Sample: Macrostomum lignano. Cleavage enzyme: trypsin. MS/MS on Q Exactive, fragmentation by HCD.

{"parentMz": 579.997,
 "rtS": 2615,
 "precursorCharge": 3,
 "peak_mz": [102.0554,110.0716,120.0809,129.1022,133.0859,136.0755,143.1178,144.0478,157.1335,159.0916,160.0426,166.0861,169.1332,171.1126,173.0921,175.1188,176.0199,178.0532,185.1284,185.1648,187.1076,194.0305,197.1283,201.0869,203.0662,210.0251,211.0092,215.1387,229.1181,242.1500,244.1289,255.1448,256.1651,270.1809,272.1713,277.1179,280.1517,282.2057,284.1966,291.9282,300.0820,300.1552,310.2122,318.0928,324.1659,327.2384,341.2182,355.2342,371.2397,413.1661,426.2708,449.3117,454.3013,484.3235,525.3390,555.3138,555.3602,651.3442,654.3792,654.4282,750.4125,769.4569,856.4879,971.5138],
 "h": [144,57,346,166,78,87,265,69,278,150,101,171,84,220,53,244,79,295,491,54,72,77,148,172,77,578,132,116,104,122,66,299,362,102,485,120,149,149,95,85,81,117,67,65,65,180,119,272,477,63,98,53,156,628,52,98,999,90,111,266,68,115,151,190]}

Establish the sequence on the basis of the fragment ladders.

For precursor m/z 579.997 and charge 3+: neutral mass 1736.969 Da.

In the y series, reading runs from the C-terminus and begins at water plus a proton (19.018):
y1 175.1188: +156.1010 = R
y2 272.1713: +97.0525 = P
y3 371.2397: +99.0684 = V
y4 484.3235: +113.0838 = L/I
y5 555.3602: +71.0367 = A
y6 654.4282: +99.0680 = V
y7 769.4569: +115.0287 = D
y8 856.4879: +87.0310 = S
y9 971.5138: +115.0259 = D
Gap from the last y ion to MH+: 766.46 = unidentified residues

b ladder as read from the N-terminus, with a proton (1.007) as the base:
b2 185.1284: +184.1211 = a gap, perhaps A + L/I
b3 256.1651: +71.0367 = A
b4 355.2342: +99.0691 = V
b5 454.3013: +99.0671 = V
b6 525.3390: +71.0377 = A
b7 654.3792: +129.0402 = E

Between the cleavages of b 654.3792 and y 971.5138, by the precursor mass: 113.09 = L/I

So far the sequence reads <gap 184.1211>AVVAELDSDVALVPR, with masses in place of the unread parts. Leu and Ile weigh the same, so both are written L.

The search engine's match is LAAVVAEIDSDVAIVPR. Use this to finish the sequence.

184.1211 Da is LA, whose residues add up to 184.121.
Peptide mass: 1736.967 Da (calculated).

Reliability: almost certain, 99%
What each peak is: 555.3602 y5 | 484.3235 y4 | 185.1284 b2 | 272.1713 y2 | 371.2397 y3 | 256.1651 b3 | 255.1448 y2-NH3 | 157.1335 a2 | 355.2342 b4 | 654.4282 y6 | 143.1178 internal-AV-CO | 175.1188 y1 | 171.1126 internal-AV | 971.5138 y9 | 327.2384 a4 | 201.0869 internal-AE | 454.3013 b5 | 856.4879 y8 | 197.1283 internal-VP | 102.0554 immonium E | 242.1500 internal-AAV | 341.2182 internal-AAVV | 300.1552 internal-VAE | 769.4569 y7 | 654.3792 b7 | 229.1181 internal-ID | 270.1809 internal-AVV | 284.1966 internal-VAI | 169.1332 internal-VP-CO | 300.0820 internal-DSD-H2O | 203.0662 internal-DS | 310.2122 internal-IVP | 318.0928 internal-DSD | 173.0921 internal-AE-CO | 525.3390 b6